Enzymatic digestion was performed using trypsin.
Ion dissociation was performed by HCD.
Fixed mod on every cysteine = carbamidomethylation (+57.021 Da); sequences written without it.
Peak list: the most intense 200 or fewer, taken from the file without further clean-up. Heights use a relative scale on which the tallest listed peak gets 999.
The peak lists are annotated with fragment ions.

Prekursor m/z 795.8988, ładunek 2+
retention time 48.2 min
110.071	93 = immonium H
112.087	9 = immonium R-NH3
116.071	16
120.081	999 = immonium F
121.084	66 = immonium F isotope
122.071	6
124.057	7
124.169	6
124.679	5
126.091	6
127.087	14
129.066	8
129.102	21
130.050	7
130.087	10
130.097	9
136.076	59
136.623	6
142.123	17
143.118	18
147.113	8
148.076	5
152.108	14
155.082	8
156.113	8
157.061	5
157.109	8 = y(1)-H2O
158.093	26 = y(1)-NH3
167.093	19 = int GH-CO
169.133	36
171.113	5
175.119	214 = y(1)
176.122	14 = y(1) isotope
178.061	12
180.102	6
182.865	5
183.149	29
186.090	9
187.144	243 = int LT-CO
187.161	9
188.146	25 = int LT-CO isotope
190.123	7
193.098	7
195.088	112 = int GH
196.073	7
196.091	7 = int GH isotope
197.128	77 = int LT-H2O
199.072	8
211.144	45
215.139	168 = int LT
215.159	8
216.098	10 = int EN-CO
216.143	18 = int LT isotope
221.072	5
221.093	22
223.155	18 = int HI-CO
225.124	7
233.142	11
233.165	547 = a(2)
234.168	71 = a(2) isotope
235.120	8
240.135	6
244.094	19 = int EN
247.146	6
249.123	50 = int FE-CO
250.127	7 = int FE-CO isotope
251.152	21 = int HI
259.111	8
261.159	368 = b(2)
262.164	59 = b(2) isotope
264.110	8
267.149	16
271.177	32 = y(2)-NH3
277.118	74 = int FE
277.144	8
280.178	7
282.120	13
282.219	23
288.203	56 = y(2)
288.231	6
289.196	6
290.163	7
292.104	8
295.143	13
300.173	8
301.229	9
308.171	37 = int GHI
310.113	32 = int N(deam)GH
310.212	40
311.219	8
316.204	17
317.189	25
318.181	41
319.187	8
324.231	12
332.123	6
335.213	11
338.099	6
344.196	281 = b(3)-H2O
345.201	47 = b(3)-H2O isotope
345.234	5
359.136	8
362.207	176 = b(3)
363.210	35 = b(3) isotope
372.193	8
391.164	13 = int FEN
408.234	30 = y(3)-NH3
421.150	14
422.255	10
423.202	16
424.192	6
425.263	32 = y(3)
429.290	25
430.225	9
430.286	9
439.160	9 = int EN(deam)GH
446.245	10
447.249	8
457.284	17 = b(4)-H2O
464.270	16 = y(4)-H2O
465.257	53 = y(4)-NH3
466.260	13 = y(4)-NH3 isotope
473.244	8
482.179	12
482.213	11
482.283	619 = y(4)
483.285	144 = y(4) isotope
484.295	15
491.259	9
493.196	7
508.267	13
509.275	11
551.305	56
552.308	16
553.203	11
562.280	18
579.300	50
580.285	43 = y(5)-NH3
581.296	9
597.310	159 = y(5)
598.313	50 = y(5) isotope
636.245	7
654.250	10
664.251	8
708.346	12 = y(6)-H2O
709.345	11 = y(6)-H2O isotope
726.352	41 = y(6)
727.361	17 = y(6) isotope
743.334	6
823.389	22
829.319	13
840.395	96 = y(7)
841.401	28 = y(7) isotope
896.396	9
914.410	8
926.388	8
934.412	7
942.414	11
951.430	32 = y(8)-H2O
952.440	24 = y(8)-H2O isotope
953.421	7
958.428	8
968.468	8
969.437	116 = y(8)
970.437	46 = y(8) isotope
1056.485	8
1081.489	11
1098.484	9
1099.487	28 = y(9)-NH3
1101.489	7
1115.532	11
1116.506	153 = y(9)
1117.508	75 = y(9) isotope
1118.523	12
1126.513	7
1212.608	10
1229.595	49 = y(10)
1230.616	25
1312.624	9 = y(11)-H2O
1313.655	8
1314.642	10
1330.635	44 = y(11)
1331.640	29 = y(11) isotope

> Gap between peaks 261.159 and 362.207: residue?
Here the gap is 101.048, a match for threonine (T) with its residue mass of 101.048.

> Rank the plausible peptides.
FLTLFENEN(deam)GHIR
Confidence: high, 99%

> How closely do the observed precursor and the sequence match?
Calc. m/z 795.8992, error -0.5 ppm.